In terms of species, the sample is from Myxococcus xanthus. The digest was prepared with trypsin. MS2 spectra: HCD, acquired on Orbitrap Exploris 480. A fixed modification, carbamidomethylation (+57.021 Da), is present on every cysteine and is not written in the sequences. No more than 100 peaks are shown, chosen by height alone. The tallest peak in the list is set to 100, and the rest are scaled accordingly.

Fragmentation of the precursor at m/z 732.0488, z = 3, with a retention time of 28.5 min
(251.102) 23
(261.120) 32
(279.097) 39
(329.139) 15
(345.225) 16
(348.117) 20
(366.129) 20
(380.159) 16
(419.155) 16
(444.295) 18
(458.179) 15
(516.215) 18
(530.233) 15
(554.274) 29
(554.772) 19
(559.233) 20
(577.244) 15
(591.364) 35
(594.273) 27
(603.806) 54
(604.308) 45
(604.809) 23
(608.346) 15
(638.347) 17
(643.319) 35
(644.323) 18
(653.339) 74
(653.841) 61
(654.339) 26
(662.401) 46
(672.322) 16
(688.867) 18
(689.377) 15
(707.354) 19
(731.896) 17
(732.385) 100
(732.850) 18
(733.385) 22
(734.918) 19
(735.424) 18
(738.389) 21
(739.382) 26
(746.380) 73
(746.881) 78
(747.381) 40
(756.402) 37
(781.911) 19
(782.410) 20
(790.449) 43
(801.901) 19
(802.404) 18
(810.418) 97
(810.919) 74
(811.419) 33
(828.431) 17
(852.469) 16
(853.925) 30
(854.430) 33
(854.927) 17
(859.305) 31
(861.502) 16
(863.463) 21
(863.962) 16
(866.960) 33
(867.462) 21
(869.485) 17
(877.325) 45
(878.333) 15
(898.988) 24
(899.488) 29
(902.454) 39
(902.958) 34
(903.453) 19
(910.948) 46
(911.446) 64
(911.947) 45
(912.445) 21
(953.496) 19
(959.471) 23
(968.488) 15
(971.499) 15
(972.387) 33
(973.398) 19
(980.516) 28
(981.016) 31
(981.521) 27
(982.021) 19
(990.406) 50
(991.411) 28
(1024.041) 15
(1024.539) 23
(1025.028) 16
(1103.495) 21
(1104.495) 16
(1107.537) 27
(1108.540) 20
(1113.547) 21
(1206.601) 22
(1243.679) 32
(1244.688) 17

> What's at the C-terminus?
R (arginine).

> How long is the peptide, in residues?
Its length is 20 residues.

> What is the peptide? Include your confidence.
FSYAEQPKPDGLAQAFVIGR [firm, 99%]

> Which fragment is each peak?
y3 = 345.225, y4 = 444.295, y5 = 591.364, y6 = 662.401, y7 = 790.449, y8 = 861.502, y12 = 1243.679, y14++ = 734.918, y16++ = 863.463, y17++ = 898.988, y18++ = 980.516, y19++ = 1024.041, y18-H2O++ = 971.499, b3-H2O = 380.159, y14++ M+1 = 735.424, y16++ M+1 = 863.962, y17++ M+1 = 899.488, y18++ M+1 = 981.016, y18++ M+2 = 981.521, y18++ M+3 = 982.021, y19++ M+1 = 1024.539, y12 M+1 = 1244.688

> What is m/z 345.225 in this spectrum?
What appears at m/z 345.225 is y3, namely the last 3 residues (IGR), charge 1+.

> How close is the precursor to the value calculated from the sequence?
From the calculated m/z, 732.0479, an error of +1.2 ppm follows.

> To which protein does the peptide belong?
Glucose-1-phosphate thymidylyltransferase (rfbA, Q1D3J4), residues 77 to 96.